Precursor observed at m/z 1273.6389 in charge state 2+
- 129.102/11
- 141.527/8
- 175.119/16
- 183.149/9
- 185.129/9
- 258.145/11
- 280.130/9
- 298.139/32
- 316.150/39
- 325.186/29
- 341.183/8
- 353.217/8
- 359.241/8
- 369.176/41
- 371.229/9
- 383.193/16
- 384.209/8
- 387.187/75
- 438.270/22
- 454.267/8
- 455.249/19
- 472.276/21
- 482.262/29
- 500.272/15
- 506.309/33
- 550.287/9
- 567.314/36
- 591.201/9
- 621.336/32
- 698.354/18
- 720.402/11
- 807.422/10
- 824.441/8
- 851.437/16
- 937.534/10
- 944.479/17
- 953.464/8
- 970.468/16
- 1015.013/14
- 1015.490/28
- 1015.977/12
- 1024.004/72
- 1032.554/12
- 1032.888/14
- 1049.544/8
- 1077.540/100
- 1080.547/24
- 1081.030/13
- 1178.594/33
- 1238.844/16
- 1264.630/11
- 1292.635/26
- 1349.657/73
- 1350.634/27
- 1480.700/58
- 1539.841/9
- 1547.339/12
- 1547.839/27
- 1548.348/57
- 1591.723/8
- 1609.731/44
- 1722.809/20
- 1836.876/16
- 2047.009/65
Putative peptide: ESVALPLNLEMGNTPEMVDFALR (confidence 0.99)
Modified residues: none; Formula: C111H180N28O36S2; Precursor mass error: +3.0 ppm; Share of listed intensity explained: 76%; Species: Akkermansia muciniphila; Order not shown by the fragments: E1-V3, P6-L7, P15-E16, A21-L22
Ions assigned: y1+ = 175.119 | int(AL) = 185.129 | int(SVA) = 258.145 | b3-H2O+ = 298.139 | b3+ = 316.150 | int(PLN) = 325.186 | y3+ = 359.241 | b4-H2O+ = 369.176 | int(SVAL) = 371.229 | b4+ = 387.187 | int(LPLN) = 438.270 | a5+ = 472.276 | b5-H2O+ = 482.262 | b5+ = 500.272 | y4+ = 506.309 | int(PLNLE) = 567.314 | y5+ = 621.336 | int(PLNLEM) = 698.354 | y6+ = 720.402 | b8-NH3+ = 807.422 | b8+ = 824.441 | y7+ = 851.437 | b9+ = 937.534 | y18-H2O++ = 1015.013 | y18-NH3++ = 1015.490 | y18++ = 1024.004 | b10-NH3+ = 1049.544 | y9+ = 1077.540 | y19++ = 1080.547 | y10+ = 1178.594 | p-H2O++ = 1264.630 | y11+ = 1292.635 | y12+ = 1349.657 | y13+ = 1480.700 | y14-H2O+ = 1591.723 | y14+ = 1609.731 | y15+ = 1722.809 | y16+ = 1836.876 | y18+ = 2047.009

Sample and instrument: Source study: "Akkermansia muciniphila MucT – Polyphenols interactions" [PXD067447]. In terms of species, the sample is from Akkermansia muciniphila ATCC BAA-835. Conditions of this sample: strain: MucT (ATCC BAA-835); material: cells; medium: basal medium; treatment: vehicle control; time: 12 h. Protease: trypsin. Instrument = Orbitrap Exploris 480; fragmentation = HCD.